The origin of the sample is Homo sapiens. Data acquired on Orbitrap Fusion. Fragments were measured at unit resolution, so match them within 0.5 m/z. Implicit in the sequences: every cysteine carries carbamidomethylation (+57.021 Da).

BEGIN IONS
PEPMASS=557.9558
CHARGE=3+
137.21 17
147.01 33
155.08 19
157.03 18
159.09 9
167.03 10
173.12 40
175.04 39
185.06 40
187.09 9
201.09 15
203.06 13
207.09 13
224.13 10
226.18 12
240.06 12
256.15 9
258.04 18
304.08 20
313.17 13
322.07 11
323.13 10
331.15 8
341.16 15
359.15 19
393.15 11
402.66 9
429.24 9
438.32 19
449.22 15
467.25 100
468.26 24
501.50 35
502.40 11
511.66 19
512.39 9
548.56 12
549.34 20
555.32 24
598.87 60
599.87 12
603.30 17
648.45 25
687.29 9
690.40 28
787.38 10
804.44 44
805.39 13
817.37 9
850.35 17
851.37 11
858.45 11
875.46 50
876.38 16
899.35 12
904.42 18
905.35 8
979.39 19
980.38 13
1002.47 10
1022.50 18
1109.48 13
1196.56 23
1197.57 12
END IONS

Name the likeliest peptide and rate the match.
SSTTVSSFANSK(+8)PGSAK(+8)
Confidence: 99%
Not ruled out: none in contention

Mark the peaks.
155.08 = y1, 226.18 = y2, 313.17 = y3, 467.25 = y5, 603.30 = y6, 690.40 = y7, 804.44 = y8, 402.66 = y8^2, 875.46 = y9, 438.32 = y9^2, 1022.50 = y10, 511.66 = y10^2, 1109.48 = y11, 555.32 = y11^2, 1196.56 = y12, 598.87 = y12^2, 648.45 = y13^2, 175.04 = b2, 449.22 = y5-H2O, 787.38 = y8-NH3, 858.45 = y9-NH3, 258.04 = b3-H2O, 359.15 = b4-H2O, 850.35 = b9-H2O, 147.01 = a2, 157.03 = b2-H2O or y3^2, 468.26 = y5+i, 805.39 = y8+i, 851.37 = b9-H2O+i, 876.38 = y9+i, 1197.57 = y12+i

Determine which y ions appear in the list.
y1, y2, y3, y5, y6, y7, y8, y9, y10, y11, y12 and y13.